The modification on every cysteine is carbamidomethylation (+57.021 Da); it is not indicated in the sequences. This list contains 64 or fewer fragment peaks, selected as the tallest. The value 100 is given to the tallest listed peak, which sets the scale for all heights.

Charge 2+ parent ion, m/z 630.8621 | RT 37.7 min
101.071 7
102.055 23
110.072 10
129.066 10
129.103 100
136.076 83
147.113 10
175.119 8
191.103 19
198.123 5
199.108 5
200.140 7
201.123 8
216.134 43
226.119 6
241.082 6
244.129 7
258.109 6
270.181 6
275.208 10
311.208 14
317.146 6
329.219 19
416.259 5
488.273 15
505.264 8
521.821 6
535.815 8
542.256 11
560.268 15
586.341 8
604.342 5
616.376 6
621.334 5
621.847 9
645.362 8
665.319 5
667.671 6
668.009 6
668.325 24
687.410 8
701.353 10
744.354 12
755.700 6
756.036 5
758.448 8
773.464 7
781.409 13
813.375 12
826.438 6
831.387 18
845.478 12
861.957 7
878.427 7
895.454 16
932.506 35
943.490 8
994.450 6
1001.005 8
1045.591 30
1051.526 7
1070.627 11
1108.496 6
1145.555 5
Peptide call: SKLSSAAKPTVTA
Posterior probability: 99%
PTMs: none | Molecular formula: C54H97N15O19 | Explained intensity: 34% | Backbone bonds with an ion: 9 of 12 | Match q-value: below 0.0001 | Residues the ladder does not order: S1-K2, P9-V11
Annotated peaks: 191.103 (y2), 488.273 (y5), 616.376 (y6), 687.410 (y7), 758.448 (y8), 845.478 (y9), 932.506 (y10), 1045.591 (y11), 216.134 (b2), 329.219 (b3), 416.259 (b4), 645.362 (b7), 773.464 (b8), 1070.627 (b11), 535.815 (b11^2), 586.341 (b12^2), 198.123 (b2-H2O), 199.108 (b2-NH3), 311.208 (b3-H2O), 621.847 (precursor-H2O^2), 317.146 (int. SSAA)

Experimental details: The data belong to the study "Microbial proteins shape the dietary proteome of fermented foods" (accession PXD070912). The sample: material: tempeh; extract: SDS lysate, S-Trap tryptic peptides. Peptides were produced with trypsin as the protease. The mass spectrometer used was Orbitrap Exploris 480, with HCD as the fragmentation method.